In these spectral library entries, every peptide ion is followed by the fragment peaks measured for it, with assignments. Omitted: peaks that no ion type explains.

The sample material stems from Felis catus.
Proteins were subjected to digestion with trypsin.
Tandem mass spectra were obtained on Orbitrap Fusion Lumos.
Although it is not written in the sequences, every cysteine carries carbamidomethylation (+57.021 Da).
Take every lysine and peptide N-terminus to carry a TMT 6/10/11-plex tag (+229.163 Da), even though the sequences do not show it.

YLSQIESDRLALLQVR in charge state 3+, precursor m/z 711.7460
101.071/110 immonium Q
102.055/120 immonium E
136.076/180 immonium Y
158.092/121 y_1-NH3
175.118/572 y_1
230.170/1000 tag ion
257.161/144 y_2-NH3
365.239/155 a_1
393.233/261 b_1
484.821/839 y_8 2+
506.318/316 b_2
515.329/149 y_4
585.852/690 y_10 2+
593.353/253 b_3
628.416/195 y_5
661.351/227 b_9 2+
699.450/484 y_6
705.742/287 precursor-H2O 3+
721.408/772 b_4
753.410/411 b_11 2+
809.953/698 b_12 2+
812.536/601 y_7
814.462/172 y_14 2+
834.492/322 b_5
866.495/661 b_13 2+
871.001/431 y_15 2+
930.525/750 b_14 2+
963.537/256 b_6
1153.667/233 y_10-NH3
1165.592/236 b_8
1282.715/202 y_11-NH3
Assignment confidence: 99%

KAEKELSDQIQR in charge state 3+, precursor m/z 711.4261
158.092/65 y_1-NH3
175.119/268 y_1
230.170/317 tag ion
286.150/81 y_2-NH3
416.263/69 y_3
544.320/585 y_4
572.883/62 b_4 2+
587.430/83 b_1
637.409/168 b_5 2+
673.388/135 y_9 2+
693.952/109 b_6 2+
705.424/218 precursor-H2O 3+
773.425/91 y_11 2+
794.980/1000 b_8 2+
859.007/304 b_9 2+
915.551/164 b_10 2+
Assignment confidence: 99%

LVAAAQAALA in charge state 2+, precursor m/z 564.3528
101.071/126 immonium Q
143.081/14 internal AA
172.107/22 internal AQ-CO
185.128/26 y_2-H2O
200.103/193 internal AQ
203.139/90 y_2
230.170/105 tag ion
271.140/48 internal AAQ
315.258/15 a_1
343.254/41 b_1
442.323/96 b_2
513.361/211 b_3
556.398/21 a_4
584.398/1000 b_4
627.438/16 a_5
655.435/618 b_5
755.499/29 a_6
783.493/371 b_6
826.532/13 a_7
837.504/20 b_7-NH3
854.531/245 b_7
908.542/15 b_8-NH3
925.568/176 b_8
Assignment confidence: 99%

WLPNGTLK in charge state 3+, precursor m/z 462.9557
230.170/518 tag ion
376.276/1000 y_1
416.250/290 b_1
489.361/328 y_2
501.339/102 a_2
529.334/607 b_2
590.407/90 y_3
629.422/55 y_4-H2O
740.423/57 b_4
797.451/64 b_5
Assignment confidence: 99%